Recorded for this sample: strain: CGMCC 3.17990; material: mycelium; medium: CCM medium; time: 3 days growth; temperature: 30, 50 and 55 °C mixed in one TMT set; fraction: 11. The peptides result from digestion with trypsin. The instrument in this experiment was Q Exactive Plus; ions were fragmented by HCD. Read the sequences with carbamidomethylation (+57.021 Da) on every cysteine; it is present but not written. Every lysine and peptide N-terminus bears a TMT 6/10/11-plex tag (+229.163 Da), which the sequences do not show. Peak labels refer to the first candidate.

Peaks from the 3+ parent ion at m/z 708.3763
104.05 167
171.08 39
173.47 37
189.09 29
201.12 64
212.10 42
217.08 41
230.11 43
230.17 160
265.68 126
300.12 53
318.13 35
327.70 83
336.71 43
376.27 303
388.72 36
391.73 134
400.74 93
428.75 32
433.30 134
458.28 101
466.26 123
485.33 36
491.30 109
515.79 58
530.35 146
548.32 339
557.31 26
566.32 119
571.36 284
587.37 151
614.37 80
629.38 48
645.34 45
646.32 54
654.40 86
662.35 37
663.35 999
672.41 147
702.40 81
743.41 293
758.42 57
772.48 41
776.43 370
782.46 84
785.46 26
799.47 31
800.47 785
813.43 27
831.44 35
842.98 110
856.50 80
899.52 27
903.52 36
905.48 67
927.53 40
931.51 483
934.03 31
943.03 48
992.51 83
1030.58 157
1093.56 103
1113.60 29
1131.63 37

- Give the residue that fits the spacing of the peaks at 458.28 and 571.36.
  The gap equals 113.08 and corresponds to leucine or isoleucine (L/I), which has a residue mass of 113.08.

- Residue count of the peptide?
  Its length is 15 residues.

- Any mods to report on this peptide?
  Yes. The peptide carries the following: deamidation on N12.

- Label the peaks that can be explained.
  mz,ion
663.35,y4
800.47,b5
931.51,b6
776.43,y5
548.32,y3
376.27,y1
571.36,b3
104.05,imm(M)
230.17,intact tag
1030.58,b7
672.41,b4
491.30,y2
1093.56,y8
458.28,b2
654.40,b4-H2O
782.46,b5-H2O
992.51,y7
905.48,y6
201.12,int. VT
758.42,y5-H2O
646.32,y4-NH3
300.12,int. TSE-H2O
645.34,y4-H2O
230.11,int. TQ
212.10,int. TQ-H2O
772.48,a5
217.08,int. SE
171.08,int. TS-H2O
1131.63,b8
903.52,a6
388.72,y5^2+
318.13,int. TSE
189.09,int. TS

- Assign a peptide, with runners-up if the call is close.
  DIITQMVTSEIN(deam)GDK [very likely]